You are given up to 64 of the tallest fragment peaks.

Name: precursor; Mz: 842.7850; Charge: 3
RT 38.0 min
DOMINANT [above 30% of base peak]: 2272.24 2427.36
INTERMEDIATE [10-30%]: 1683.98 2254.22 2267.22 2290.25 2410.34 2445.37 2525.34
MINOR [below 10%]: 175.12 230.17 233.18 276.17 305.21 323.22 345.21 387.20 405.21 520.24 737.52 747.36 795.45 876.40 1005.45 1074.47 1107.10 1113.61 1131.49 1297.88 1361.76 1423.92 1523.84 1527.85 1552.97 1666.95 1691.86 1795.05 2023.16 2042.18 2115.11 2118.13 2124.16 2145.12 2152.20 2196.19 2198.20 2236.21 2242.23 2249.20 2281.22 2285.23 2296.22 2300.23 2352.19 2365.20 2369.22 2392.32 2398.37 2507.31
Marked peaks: 175.12: y1 +R; 276.17: y2 +T; 405.21: y3 +E; 520.24: y4 +D; 747.36: y6 +NL; 876.40: y7 +E; 1005.45: y8 +E; 737.52: b1 +[+304.2071]-K[+304.2071]; 1297.88: b3 +QK[+304.2071]; 387.20: y3-18; 1074.47: y9-98; 1131.49: y10-98; 1691.86: y12-98; 1423.92: b5-98; 1552.97: b6-98; 305.21: cleaved tag
Sequence: [+304.2071]-K[+304.2071]QK[+304.2071]GS[+79.9663]EENLDETR
Conf.: probable, 90%
Calculated monoisotopic mass: 2525.3308 Da | Precursor mass error: +0.9 ppm | Intensity explained: 9% | Backbone bonds with an ion: 9 of 12 | From protein: Alpha-adducin (Add1, Q63028) | Protein positions: 582-594 | Organism: Rattus norvegicus | Stretches of unproven order: Q2-K3, G4-S5, N8-L9

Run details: The sample originates from Rattus norvegicus. Sample details: material: hippocampus; time: young adult (8 weeks old at start); tmt mix: ethanol gavage and water gavage rats; fraction: 2. Proteolysis was carried out with trypsin. The spectra were recorded on Q Exactive HF.